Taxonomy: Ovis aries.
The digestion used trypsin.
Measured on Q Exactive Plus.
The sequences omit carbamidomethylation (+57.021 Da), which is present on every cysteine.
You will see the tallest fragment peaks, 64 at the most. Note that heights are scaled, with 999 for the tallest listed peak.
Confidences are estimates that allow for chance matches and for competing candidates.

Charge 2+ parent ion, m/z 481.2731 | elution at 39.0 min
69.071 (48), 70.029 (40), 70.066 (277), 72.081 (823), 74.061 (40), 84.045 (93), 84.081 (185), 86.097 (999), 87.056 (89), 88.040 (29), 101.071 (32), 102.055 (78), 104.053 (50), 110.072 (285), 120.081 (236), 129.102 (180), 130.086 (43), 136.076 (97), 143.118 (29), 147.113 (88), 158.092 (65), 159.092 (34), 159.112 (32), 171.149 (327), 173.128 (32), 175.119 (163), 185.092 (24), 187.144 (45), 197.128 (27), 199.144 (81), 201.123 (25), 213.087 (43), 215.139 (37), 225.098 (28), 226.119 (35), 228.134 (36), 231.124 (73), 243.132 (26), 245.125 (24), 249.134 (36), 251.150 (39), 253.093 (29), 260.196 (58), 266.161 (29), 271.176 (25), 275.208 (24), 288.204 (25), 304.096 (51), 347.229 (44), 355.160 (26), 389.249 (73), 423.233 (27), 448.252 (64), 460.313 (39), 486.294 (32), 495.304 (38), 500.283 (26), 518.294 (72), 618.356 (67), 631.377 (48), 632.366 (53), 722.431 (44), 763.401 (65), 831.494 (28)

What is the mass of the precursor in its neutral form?
It is 960.532 Da, since (m/z − 1.00728) × 2 gives that value.

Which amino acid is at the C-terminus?
Lysine, written K.

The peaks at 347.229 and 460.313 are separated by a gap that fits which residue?
The distance between the peaks is 113.084, which fits the residue mass of leucine or isoleucine (L/I), 113.084.

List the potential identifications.
VVMGDLSIK
ID confidence: 99%
Could also be: none in contention

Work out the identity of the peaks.
86.097 = L/I immonium | 72.081 = V immonium | 171.149 = a2+ | 84.081 = K-NH3 immonium | 129.102 = y1-H2O+ | 147.113 = y1+ | 199.144 = b2+ | 763.401 = y7+ | 260.196 = y2+ | 632.366 = y6+ | 304.096 = int. MGD | 104.053 = M immonium | 347.229 = y3+ | 130.086 = y1-NH3+ | 460.313 = y4+ | 173.128 = int. LS-CO | 88.040 = D immonium | 201.123 = int. LS

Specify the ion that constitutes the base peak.
m/z 86.097: L/I immonium, the immonium ion of leucine or isoleucine.

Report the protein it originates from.
Maestro heat like repeat family member 2B (MROH2B, A0AC11B5U8), residues 361 to 369; it is shared, with other genes numbering 1.

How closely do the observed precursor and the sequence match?
With a calculated m/z of 481.2730, the error comes to +0.3 ppm.